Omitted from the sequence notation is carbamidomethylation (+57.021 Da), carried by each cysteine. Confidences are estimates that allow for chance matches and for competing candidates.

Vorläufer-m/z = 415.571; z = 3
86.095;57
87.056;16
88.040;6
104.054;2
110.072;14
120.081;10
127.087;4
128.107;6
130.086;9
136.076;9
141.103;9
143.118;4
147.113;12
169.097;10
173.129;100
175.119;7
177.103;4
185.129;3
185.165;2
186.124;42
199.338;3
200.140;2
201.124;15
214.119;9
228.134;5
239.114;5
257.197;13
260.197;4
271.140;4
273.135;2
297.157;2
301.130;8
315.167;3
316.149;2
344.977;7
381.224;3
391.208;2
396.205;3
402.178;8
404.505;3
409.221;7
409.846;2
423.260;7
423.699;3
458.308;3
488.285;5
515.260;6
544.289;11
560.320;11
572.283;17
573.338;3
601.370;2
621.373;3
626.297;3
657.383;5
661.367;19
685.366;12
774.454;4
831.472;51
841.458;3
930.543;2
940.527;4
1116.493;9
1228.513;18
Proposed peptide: SLNVGLTHYLK (confidence 0.99)
Backbone bonds with an ion: 9 of 10; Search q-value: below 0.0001; Order not fixed by the main ion series: S1-L2
Ion assignments:
173.129	a2
86.095	imm(L/I)
831.472	y7
186.124	internal-NV-CO
661.367	y5
87.056	imm(N)
201.124	b2
110.072	imm(H)
147.113	y1
560.320	y4
214.119	internal-NV
130.086	y1-NH3
136.076	imm(Y)
301.130	internal-HY
402.178	internal-THY
423.260	y3
409.221	internal-GLTH
515.260	internal-LTHY
228.134	internal-LN
239.114	internal-TH
260.197	y2
774.454	y6
271.140	internal-NVG
315.167	b3
273.135	internal-HY-CO
297.157	b3-H2O
930.543	y8
200.140	internal-LN-CO

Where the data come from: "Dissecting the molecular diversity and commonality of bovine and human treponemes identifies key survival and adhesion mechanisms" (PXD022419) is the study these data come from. Enzymatic digestion was performed using trypsin. Instrument of acquisition: Q Exactive.